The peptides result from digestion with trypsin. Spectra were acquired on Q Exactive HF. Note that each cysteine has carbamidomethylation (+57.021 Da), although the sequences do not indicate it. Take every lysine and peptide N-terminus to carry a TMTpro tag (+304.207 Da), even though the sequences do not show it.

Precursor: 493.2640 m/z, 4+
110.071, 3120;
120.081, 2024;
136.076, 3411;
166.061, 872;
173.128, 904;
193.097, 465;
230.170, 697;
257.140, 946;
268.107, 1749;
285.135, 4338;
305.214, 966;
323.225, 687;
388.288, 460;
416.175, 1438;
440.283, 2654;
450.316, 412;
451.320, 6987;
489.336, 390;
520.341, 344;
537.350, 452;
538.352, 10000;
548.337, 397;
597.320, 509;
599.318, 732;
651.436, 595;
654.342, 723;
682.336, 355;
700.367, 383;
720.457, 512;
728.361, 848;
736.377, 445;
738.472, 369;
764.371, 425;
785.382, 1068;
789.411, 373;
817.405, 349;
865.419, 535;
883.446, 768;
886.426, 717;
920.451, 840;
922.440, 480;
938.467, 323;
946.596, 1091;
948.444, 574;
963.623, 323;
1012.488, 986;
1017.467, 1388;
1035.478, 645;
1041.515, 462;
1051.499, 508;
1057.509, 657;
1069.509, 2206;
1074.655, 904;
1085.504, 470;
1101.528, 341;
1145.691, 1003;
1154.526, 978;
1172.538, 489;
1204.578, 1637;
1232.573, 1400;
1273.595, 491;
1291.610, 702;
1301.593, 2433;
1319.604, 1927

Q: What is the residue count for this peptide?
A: It contains 11 residues.

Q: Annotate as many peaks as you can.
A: imm(H) at 110.071 | imm(F) at 120.081 | imm(Y) at 136.076 | whole tag at 305.214 | y1 at 451.320 | y2-18 at 520.341 | y2 at 538.352 | y3 at 651.436 | y4-18 at 720.457 | y4 at 738.472 | b4 at 883.446 | b5 at 1012.488 | a6 at 1041.515 | b6-18 at 1051.499 | b6 at 1069.509 | a7 at 1204.578 | b7 at 1232.573 | a8 at 1291.610 | b8-18 at 1301.593 | b8 at 1319.604

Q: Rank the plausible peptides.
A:
* FHMYEGYSLSK (99%)